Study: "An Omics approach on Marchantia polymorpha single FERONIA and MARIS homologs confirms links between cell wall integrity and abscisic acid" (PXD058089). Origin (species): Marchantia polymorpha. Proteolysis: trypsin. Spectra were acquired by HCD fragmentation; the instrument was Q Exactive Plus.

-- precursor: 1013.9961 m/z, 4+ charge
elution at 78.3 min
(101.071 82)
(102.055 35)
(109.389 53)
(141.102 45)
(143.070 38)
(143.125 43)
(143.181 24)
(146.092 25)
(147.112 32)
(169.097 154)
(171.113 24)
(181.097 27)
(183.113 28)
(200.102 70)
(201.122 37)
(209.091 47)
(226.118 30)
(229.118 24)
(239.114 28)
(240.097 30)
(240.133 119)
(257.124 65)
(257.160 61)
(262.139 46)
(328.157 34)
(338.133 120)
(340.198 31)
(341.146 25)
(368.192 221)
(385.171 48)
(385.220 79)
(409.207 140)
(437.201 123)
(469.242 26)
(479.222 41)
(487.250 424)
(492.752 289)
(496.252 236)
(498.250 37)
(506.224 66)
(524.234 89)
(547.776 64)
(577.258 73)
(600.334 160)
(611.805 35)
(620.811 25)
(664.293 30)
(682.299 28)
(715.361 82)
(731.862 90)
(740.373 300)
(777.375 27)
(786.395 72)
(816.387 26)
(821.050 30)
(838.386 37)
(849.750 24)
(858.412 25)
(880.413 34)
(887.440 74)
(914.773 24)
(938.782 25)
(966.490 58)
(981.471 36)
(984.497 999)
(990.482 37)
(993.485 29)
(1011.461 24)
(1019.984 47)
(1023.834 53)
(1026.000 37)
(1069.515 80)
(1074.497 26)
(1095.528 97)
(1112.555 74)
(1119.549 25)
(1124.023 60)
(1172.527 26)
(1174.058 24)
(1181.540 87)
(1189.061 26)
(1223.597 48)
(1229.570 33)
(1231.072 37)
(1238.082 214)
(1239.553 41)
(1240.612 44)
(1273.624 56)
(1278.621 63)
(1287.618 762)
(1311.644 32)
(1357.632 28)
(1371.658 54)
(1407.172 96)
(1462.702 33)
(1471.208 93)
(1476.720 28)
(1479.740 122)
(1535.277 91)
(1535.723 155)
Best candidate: [Gln->pyro-Glu]-QPEVSASLDTSPEKHDEKDAVDIVPAAQQPTADLPQDK
Estimated confidence: secure, 99%
Alternatives: nothing close
Mods: cyclisation to pyroglutamate on the N-terminus | Calculated mass: 4051.9498 Da | Precursor mass error: +1.3 ppm | Share of listed intensity explained: 81% | Source protein: Uncharacterized protein (MARPO_0081s0068, A0A2R6WKH0) | Measured neutral mass: 4051.955 Da | Residues the ladder does not order: Q1-P2, A6-S7, L8-T10, S11-A20, P25-A26, P35-Q36
Peak assignments:
m/z 984.50: y9
m/z 1287.62: b24²⁺
m/z 487.25: y4
m/z 740.37: y14²⁺
m/z 492.75: y9²⁺
m/z 496.25: PAAQQ internal
m/z 368.19: PAAQ internal
m/z 1238.08: b23²⁺
m/z 600.33: y5
m/z 169.10: PA internal
m/z 409.21: a4
m/z 437.20: b4
m/z 1479.74: y14
m/z 338.13: b3
m/z 240.13: PAA internal
m/z 1095.53: y10-NH3
m/z 1407.17: b27²⁺
m/z 1471.21: b28²⁺
m/z 731.86: y14-NH3²⁺
m/z 524.23: b5
m/z 1181.54: b22²⁺
m/z 715.36: y6
m/z 101.07: immonium Q
m/z 887.44: y8
m/z 1112.56: y10
m/z 577.26: b6-H2O
m/z 786.40: y7
m/z 200.10: AQ internal
m/z 506.22: b5-H2O
m/z 257.12: QQ internal
m/z 547.78: y10-H2O²⁺
m/z 1124.02: b21²⁺
m/z 966.49: y9-H2O
m/z 1371.66: b26²⁺
m/z 1223.60: y11-NH3
m/z 385.17: PTAD internal
m/z 209.09: b2
m/z 262.14: y2
m/z 141.10: PA-CO internal
m/z 1240.61: y11
m/z 201.12: SL internal
m/z 611.81: y11-H2O²⁺
m/z 102.06: immonium E
m/z 1229.57: b23-NH3²⁺
m/z 1462.70: y14-NH3
m/z 1311.64: y12
m/z 147.11: y1
m/z 664.29: b7-H2O
m/z 226.12: QP internal
m/z 183.11: SL-H2O internal
m/z 682.30: b7
m/z 777.38: b8-H2O
m/z 181.10: a2
m/z 1172.53: b22-H2O²⁺
m/z 1074.50: b20²⁺
m/z 469.24: y4-H2O
m/z 341.15: PQD internal
m/z 620.81: y11²⁺
m/z 1011.46: b10
m/z 914.77: b26³⁺
m/z 171.11: AV internal
m/z 229.12: EV internal